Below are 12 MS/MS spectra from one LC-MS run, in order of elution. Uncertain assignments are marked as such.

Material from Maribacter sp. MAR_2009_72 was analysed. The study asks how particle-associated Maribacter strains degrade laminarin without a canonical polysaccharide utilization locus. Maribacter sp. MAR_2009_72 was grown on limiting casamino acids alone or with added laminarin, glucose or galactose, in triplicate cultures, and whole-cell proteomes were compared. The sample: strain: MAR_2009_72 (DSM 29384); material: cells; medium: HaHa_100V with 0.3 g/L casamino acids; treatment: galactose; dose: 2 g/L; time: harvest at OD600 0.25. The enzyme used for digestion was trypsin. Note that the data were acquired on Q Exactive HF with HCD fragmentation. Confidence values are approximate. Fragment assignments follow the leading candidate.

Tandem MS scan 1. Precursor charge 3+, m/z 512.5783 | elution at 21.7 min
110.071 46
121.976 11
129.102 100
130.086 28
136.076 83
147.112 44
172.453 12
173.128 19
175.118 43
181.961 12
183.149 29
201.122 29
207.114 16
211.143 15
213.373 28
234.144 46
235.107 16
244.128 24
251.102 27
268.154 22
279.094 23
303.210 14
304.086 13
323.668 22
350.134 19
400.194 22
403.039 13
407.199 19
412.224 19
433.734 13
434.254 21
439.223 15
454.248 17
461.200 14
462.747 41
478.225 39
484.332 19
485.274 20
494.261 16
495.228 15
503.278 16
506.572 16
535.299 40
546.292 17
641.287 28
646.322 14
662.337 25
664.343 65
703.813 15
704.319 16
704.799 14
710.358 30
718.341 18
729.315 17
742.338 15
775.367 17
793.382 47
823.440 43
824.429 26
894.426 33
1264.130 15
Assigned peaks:
- 129.102: y1-H2O
- 136.076: immonium Y
- 664.343: y5
- 793.382: y6
- 147.112: y1
- 535.299: y4
- 478.225: b4
- 894.426: y7
- 130.086: y1-NH3
- 641.287: b5
- 244.128: b2
- 268.154: y4²⁺
- 323.668: y5-H2O²⁺
- 434.254: y3
- 350.134: internal-DYA
- 775.367: y6-H2O
- 704.319: y11²⁺ M+1
- 506.572: precursor-NH3³⁺
- 742.338: b6
- 703.813: y11²⁺
- 303.210: y2
- 461.200: b4-NH3
- 646.322: y5-H2O
Best hit: KDYAYTEETMRK with an M+1 precursor
Reliability: 99%
Matched intensity: 47%

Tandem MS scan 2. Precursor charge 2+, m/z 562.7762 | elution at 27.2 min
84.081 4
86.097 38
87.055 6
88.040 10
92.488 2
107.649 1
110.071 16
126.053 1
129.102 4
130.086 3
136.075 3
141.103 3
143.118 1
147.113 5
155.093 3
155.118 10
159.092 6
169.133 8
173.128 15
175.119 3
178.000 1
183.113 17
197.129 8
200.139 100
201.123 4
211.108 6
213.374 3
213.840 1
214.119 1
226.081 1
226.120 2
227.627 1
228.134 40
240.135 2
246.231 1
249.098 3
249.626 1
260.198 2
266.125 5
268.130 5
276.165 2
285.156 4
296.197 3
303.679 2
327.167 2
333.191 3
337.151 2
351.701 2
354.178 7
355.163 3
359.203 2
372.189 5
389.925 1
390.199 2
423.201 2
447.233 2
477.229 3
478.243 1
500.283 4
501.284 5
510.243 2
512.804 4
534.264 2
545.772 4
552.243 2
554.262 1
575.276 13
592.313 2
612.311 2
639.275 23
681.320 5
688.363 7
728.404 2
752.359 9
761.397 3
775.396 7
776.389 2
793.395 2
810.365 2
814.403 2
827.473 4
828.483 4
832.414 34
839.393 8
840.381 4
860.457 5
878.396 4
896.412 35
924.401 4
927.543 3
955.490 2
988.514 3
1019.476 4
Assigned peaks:
- 200.139: a2
- 228.134: b2
- 86.097: immonium L/I
- 896.412: y8
- 832.414: y8-CH4SO
- 639.275: y5
- 183.113: internal-SI-H2O
- 173.128: internal-SI-CO
- 575.276: y5-CH4SO
- 752.359: y6
- 839.393: y7
- 354.178: b4-H2O
- 688.363: y6-CH4SO
- 775.396: y7-CH4SO
- 211.108: b2-NH3
- 87.055: a1
- 268.130: b3-NH3
- 372.189: b4
- 285.156: b3
- 201.123: internal-SI
- 878.396: y8-H2O
- 175.119: y1
- 355.163: b4-NH3
- 552.243: y4
- 359.203: y3-CH4SO
- 423.201: y3
- 276.165: y2
Best hit: NLGSISEM[Oxidation]TR with an M+1 precursor
Reliability: 99%
Matched intensity: 65%

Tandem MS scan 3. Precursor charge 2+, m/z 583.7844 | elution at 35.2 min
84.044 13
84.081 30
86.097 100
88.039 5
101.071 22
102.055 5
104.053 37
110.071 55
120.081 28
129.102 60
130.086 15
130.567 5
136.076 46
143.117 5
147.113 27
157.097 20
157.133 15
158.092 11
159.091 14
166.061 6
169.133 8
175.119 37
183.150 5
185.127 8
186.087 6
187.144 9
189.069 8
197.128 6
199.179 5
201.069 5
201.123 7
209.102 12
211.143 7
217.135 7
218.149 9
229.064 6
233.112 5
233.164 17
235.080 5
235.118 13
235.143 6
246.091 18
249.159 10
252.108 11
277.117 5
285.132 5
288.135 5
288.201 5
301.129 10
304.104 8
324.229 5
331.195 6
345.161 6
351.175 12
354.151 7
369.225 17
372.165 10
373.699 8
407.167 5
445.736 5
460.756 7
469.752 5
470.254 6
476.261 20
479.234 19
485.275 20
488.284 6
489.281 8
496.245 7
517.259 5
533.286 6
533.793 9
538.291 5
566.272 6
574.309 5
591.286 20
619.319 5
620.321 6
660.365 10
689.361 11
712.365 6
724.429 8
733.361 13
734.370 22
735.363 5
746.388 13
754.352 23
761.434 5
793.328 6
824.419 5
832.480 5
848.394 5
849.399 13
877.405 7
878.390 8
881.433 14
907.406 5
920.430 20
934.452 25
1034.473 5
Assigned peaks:
- 86.097: immonium L/I
- 110.071: immonium H
- 104.053: immonium M
- 934.452: b9
- 101.071: immonium Q
- 591.286: y6
- 479.234: b4
- 246.091: internal-GMG
- 746.388: b7
- 84.044: immonium Q-NH3
- 351.175: b3
- 689.361: b6
- 252.108: b2
- 373.699: b7²⁺
- 88.039: immonium D
- 517.259: b10²⁺
- 288.135: internal-MGV
- 233.112: y2
- 235.080: b2-NH3
Best hit: NHVQPIGMGVD
Reliability: 80%

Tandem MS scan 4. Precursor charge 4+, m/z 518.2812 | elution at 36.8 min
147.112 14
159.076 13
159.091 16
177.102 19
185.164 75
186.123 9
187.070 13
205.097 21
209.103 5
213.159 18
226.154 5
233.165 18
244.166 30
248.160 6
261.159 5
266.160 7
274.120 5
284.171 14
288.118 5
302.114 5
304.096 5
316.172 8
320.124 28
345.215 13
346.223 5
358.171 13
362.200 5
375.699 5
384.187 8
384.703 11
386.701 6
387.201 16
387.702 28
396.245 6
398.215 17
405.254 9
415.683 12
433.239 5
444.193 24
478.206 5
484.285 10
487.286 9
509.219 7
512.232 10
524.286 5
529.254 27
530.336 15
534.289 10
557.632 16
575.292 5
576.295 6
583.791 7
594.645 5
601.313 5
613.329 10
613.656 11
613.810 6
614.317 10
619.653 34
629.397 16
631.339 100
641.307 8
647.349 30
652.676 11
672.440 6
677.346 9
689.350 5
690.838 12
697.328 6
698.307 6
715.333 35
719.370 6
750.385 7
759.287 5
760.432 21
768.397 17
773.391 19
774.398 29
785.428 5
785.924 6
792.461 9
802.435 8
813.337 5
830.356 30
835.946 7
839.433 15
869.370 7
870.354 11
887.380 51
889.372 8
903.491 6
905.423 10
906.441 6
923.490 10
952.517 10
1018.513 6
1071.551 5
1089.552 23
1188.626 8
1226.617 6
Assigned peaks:
- 631.339: y6
- 185.164: a2
- 619.653: y18³⁺
- 213.159: b2
- 768.397: y7
- 557.632: y16³⁺
- 839.433: y8
- 147.112: y1
- 358.171: internal-GGKD
- 384.703: y7²⁺
- 652.676: y19³⁺
- 534.289: y5
- 952.517: y9
- 613.329: y6-H2O
- 614.317: b7
- 384.187: internal-PTAN
- 316.172: y6²⁺
- 750.385: y7-H2O
- 835.946: y16²⁺
- 248.160: y2
- 785.924: y15²⁺ M+1
- 288.118: internal-GET
- 433.239: y4
- 785.428: y15²⁺
- 375.699: y7-H2O²⁺
- 362.200: y3
Best hit: IVGETGGKDFILAHPTANTK with an M+1 precursor
Reliability: 99%
Matched intensity: 32%

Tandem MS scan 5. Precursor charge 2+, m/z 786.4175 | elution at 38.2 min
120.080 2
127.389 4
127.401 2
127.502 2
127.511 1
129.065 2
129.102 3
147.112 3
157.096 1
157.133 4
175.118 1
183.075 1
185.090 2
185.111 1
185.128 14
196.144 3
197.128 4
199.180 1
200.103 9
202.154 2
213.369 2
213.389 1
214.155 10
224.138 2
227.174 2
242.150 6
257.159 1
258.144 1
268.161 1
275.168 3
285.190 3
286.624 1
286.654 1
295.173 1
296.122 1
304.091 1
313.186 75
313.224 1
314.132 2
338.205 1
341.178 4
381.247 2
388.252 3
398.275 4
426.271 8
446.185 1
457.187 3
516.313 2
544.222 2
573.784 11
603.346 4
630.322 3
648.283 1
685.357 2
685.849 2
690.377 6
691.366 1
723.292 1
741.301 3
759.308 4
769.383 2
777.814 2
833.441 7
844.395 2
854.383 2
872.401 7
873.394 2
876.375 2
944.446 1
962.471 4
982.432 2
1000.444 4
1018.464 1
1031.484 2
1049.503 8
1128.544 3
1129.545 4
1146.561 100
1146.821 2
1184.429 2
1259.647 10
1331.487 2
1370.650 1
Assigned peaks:
- 1146.561: y10
- 313.186: b3
- 185.128: b2
- 573.784: y10²⁺
- 1259.647: y11
- 214.155: internal-QL-CO
- 200.103: internal-AQ
- 426.271: b4
- 1049.503: y9
- 833.441: y7
- 242.150: internal-QL
- 690.377: y6
- 962.471: y8
- 1129.545: y10-NH3
- 157.133: a2
- 398.275: a4
- 603.346: y5
- 630.322: y11²⁺
- 1128.544: y10-H2O
- 129.102: y1-H2O
- 147.112: y1
- 285.190: a3
- 388.252: y3
- 275.168: y2
- 516.313: y4
- 544.222: internal-PSEE[Methyl]S
- 185.090: internal-PS
- 685.357: y12-H2O²⁺
- 685.849: y12-NH3²⁺
- 314.132: internal-PSE
- 258.144: y2-NH3
- 257.159: y2-H2O
- 446.185: internal-E[Methyl]SSQ
- 296.122: internal-PSE-H2O
- 157.096: internal-PS-CO
- 295.173: b3-H2O
Best hit: IAQLPSEE[Methyl]SSQIQK
Reliability: 85%
Matched intensity: 77%

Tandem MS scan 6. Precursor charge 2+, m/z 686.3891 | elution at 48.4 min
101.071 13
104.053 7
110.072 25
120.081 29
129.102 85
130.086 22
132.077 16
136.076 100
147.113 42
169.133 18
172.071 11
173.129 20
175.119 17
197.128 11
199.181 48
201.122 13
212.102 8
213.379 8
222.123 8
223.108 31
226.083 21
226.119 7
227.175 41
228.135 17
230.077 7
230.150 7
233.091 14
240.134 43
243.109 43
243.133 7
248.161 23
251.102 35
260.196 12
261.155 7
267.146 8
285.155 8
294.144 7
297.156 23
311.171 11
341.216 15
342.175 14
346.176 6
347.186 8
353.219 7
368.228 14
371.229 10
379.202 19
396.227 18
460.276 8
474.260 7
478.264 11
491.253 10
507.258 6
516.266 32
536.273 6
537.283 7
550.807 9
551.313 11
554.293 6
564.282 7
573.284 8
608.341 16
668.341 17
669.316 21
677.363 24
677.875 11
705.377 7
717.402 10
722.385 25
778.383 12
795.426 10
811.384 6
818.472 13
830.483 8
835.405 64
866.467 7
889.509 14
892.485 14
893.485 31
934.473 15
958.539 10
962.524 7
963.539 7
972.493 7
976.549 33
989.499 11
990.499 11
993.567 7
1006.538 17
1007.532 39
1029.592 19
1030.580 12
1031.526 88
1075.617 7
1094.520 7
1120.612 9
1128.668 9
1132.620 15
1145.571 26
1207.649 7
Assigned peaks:
- 129.102: y1-H2O
- 240.134: b2
- 147.113: y1
- 976.549: y9
- 223.108: b2-NH3
- 248.161: y2
- 297.156: b3
- 130.086: y1-NH3
- 379.202: y3
- 396.227: b4
- 341.216: internal-LQV
- 1132.620: y11
- 889.509: y8
- 368.228: a4
- 101.071: immonium Q
- 818.472: y7
- 478.264: y4
- 677.875: precursor-NH3²⁺
- 371.229: internal-VSAL
- 795.426: b8
- 958.539: y9-H2O
- 222.123: b2-H2O
- 230.150: y2-H2O
- 104.053: immonium M
- 993.567: b10
- 1207.649: b12-H2O
- 1075.617: y10
- 536.273: b6-H2O
- 554.293: b6
Best hit: KE[Dehydrated]GVSALQVVMTK
Reliability: 85%
Matched intensity: 30%

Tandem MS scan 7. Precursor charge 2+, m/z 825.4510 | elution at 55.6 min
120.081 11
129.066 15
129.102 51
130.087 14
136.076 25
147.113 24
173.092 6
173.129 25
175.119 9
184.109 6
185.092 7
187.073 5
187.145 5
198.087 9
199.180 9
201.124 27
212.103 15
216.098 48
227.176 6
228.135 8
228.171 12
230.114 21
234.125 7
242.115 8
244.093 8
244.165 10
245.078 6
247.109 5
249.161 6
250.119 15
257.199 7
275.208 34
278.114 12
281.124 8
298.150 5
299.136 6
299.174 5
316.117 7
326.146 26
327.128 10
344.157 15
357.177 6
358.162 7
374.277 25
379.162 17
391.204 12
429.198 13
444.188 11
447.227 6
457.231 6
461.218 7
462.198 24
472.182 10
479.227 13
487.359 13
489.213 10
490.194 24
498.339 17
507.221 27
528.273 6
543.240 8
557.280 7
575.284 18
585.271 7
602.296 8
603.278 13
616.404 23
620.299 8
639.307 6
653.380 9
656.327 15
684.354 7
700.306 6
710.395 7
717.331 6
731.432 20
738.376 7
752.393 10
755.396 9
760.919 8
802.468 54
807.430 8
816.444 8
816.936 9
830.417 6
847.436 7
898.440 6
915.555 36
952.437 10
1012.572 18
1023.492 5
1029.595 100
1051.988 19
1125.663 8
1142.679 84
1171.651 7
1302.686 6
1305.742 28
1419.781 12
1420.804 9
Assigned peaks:
- 1029.595: y9
- 1142.679: y10
- 802.468: y7
- 129.102: y1-H2O
- 216.098: internal-TN
- 915.555: y8
- 275.208: y2
- 1305.742: y11
- 507.221: b5
- 326.146: b4-H2O
- 374.277: y3
- 136.076: immonium Y
- 490.194: b5-NH3
- 147.113: y1
- 616.404: y5
- 230.114: b3
- 731.432: y6
- 1012.572: y9-NH3
- 379.162: internal-TNY
- 344.157: b4
- 129.066: b2
- 250.119: internal-NY-CO
- 212.103: b3-H2O
- 130.087: y1-NH3
- 487.359: y4
- 603.278: b6-NH3
- 429.198: internal-LADE
- 479.227: a5
- 278.114: internal-NY
- 228.171: internal-VK
- 1419.781: y12
- 489.213: b5-H2O
- 327.128: b4-NH3
- 198.087: internal-TN-H2O
- 653.380: y11²⁺
- 228.135: internal-LN
- 816.444: precursor-NH3²⁺
- 620.299: b6
- 760.919: y13²⁺
- 602.296: b6-H2O
- 316.117: internal-ADE
- 257.199: y2-H2O
- 710.395: y12²⁺
- 358.162: internal-DEI
- 847.436: b8
- 457.231: internal-DEIV
- 245.078: internal-DE
- 173.092: internal-AT
- 187.073: internal-AD
- 299.174: internal-NLA
Best hit: GATNYLNLADEIVKK with an M+1 precursor
Reliability: 99%
Matched intensity: 68%

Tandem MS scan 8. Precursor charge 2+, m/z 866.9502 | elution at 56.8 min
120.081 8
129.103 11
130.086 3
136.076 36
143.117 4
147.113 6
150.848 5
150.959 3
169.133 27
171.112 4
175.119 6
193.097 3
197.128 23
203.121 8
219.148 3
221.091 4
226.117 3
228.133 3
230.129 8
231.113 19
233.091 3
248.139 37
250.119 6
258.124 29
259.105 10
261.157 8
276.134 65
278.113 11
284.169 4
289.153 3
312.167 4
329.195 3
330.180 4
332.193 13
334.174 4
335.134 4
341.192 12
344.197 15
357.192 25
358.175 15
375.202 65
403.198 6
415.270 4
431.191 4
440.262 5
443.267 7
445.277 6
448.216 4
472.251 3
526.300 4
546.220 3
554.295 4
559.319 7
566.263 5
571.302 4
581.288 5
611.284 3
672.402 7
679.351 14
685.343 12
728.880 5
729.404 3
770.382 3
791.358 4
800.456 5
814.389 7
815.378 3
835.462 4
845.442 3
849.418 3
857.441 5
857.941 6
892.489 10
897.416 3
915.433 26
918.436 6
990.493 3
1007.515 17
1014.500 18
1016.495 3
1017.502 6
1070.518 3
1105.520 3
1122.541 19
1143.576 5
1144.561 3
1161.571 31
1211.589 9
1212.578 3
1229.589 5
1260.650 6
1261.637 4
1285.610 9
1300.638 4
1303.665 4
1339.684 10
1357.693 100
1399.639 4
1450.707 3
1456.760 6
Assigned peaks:
- 1357.693: y12
- 375.202: b3
- 276.134: b2
- 248.139: a2
- 258.124: b2-H2O
- 169.133: internal-VP-CO
- 915.433: y8
- 357.192: b3-H2O
- 197.128: internal-VP
- 1014.500: y9
- 358.175: b3-NH3
- 344.197: internal-FVP
- 679.351: y12²⁺
- 341.192: y3
- 685.343: y6
- 129.103: y1-H2O
- 1339.684: y12-H2O
- 259.105: b2-NH3
- 120.081: immonium F
- 814.389: y7
- 443.267: internal-FVPV
- 857.941: precursor-NH3²⁺
- 1456.760: y13
- 1260.650: y11
- 147.113: y1
- 728.880: y13²⁺
- 857.441: precursor-H2O²⁺
- 440.262: y4
- 581.288: y10²⁺
- 1143.576: b10-H2O
- 571.302: y5
- 284.169: y2
- 554.295: b5-NH3
- 130.086: y1-NH3
- 897.416: y8-H2O
- 472.251: b4
- 1144.561: b10-NH3
Best hit: QFVPVFVTENMVGHK with an M+1 precursor
Reliability: 99%
Matched intensity: 60%

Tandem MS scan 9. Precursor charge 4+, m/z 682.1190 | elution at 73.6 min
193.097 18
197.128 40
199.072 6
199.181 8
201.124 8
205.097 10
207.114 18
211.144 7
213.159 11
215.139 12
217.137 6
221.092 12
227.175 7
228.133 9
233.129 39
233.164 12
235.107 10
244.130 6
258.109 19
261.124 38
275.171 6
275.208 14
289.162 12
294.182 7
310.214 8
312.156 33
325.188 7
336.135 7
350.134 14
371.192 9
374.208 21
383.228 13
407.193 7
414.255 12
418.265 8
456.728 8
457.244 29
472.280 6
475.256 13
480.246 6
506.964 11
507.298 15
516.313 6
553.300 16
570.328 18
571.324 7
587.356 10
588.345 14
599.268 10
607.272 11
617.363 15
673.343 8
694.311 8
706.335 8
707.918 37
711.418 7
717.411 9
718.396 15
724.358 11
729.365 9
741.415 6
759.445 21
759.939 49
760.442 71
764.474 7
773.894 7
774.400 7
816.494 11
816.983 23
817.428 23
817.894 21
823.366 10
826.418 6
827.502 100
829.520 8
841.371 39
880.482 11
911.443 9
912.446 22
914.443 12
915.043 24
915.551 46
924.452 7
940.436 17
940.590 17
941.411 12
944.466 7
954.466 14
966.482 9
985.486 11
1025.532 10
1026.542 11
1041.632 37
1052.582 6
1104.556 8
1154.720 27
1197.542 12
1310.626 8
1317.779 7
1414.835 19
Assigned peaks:
- 827.502: y7
- 841.371: b7
- 1041.632: y9
- 707.918: y12²⁺
- 1154.720: y10
- 912.446: a8
- 374.208: internal-LPY
- 1414.835: y12
- 207.114: a2
- 940.436: b8
- 940.590: y8
- 553.300: internal-PINLD
- 617.363: y5
- 350.134: b3
- 275.208: y2
- 475.256: internal-PYLT
- 414.255: y7²⁺
- 1197.542: b10
- 607.272: b5
- 235.107: b2
- 823.366: b7-H2O
- 599.268: b10²⁺
- 371.192: internal-QEL
- 694.311: b6
- 1310.626: b11
- 1317.779: y11
- 764.474: y13²⁺
- 325.188: internal-PIN
- 472.280: y12³⁺
Best hit: YADKESFVQELPYLTLPINLDKK with an M+1 precursor
Reliability: 99%
Matched intensity: 35%

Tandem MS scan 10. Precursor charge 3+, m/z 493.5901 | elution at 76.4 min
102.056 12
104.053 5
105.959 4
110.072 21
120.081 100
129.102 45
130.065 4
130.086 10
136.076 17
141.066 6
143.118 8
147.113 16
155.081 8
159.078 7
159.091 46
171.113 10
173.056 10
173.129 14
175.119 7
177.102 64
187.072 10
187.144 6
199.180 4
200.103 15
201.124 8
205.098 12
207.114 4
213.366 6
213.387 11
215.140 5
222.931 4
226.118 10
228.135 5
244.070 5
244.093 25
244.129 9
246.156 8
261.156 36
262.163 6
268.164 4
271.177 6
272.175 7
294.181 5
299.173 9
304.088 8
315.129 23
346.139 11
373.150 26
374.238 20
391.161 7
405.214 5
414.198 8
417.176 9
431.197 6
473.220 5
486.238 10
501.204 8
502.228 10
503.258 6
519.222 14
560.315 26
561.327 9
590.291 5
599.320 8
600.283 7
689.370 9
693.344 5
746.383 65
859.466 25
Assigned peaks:
- 120.081: immonium F
- 746.383: y6
- 177.102: a2
- 159.091: immonium W
- 129.102: y1-H2O
- 261.156: y2
- 560.315: y4
- 373.150: internal-GEW
- 244.093: internal-DGA
- 859.466: y7
- 315.129: internal-DGAA
- 374.238: y3
- 147.113: y1
- 200.103: internal-GAA
- 519.222: b6
- 205.098: b2
- 102.056: immonium E
- 187.072: internal-GE
- 486.238: internal-IGEW
- 171.113: internal-AV
- 130.086: y1-NH3
- 173.056: internal-DG
- 244.129: y2-NH3
- 299.173: internal-GAAV
- 689.370: y5
- 143.118: internal-AV-CO
- 501.204: b6-H2O
- 391.161: internal-FDGA
- 159.078: internal-GE-CO
- 600.283: b7-H2O
- 228.135: internal-LN
Best hit: GFDGAAVIGEWLNK with an M+2 precursor
Reliability: 98%
Matched intensity: 71%

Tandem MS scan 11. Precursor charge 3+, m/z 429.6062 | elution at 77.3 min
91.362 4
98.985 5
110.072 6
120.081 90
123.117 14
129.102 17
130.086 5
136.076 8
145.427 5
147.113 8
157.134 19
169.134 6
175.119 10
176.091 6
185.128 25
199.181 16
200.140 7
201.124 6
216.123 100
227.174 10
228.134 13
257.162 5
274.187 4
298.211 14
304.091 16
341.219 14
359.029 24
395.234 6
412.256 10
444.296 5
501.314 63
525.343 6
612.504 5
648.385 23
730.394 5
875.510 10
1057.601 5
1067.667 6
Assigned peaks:
- 120.081: immonium F
- 501.314: y5
- 185.128: b2
- 648.385: y6
- 157.134: a2
- 199.181: internal-IL-CO
- 341.219: internal-LIN
- 298.211: b3
- 228.134: internal-IN
- 175.119: y1
- 875.510: y8
- 227.174: internal-IL
- 200.140: internal-IN-CO
- 525.343: b5
- 444.296: y4
- 257.162: y2-NH3
- 274.187: y2
Best hit: AILINIFGGIVR with an M+1 precursor
Reliability: 99%
Matched intensity: 56%

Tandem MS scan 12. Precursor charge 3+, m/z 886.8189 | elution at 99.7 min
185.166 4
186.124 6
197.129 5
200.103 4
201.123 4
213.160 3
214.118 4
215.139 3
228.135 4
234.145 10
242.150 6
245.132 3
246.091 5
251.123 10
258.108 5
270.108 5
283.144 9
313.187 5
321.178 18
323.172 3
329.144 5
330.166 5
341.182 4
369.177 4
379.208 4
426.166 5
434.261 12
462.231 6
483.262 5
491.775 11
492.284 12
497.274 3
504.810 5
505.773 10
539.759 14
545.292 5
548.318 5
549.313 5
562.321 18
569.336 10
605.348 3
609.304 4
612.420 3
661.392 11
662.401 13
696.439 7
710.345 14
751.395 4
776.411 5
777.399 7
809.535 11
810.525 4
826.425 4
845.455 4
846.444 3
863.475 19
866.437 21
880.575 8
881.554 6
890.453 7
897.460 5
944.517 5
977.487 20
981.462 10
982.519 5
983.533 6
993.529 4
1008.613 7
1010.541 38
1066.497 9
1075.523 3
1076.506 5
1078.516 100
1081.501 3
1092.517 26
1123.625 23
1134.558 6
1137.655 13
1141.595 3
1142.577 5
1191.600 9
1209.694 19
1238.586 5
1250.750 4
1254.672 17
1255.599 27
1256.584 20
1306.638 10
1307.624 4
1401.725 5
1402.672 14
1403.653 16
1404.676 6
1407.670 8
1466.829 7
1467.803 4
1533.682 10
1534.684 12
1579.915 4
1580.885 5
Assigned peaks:
- 1078.516: y10
- 866.437: y8
- 539.759: y10²⁺
- 710.345: y6
- 1137.655: b10
- 809.535: b7
- 1306.638: y12
- 981.462: y9
- 569.336: b10²⁺
- 1191.600: y11
- 880.575: b8
- 1407.670: y13
- 1466.829: b13
- 696.439: b6
- 1008.613: b9
- 462.231: y4
- 329.144: internal-AQE
- 504.810: b9²⁺
- 313.187: internal-LAQ
- 330.166: internal-LTD
- 270.108: internal-PDG
- 369.177: internal-PDGV
- 1579.915: b14
- 609.304: y5
- 1250.750: b11
Best hit: KIQLNVLAQELTDLPDGVTFTGER with an M+1 precursor
Reliability: 90%
Matched intensity: 32%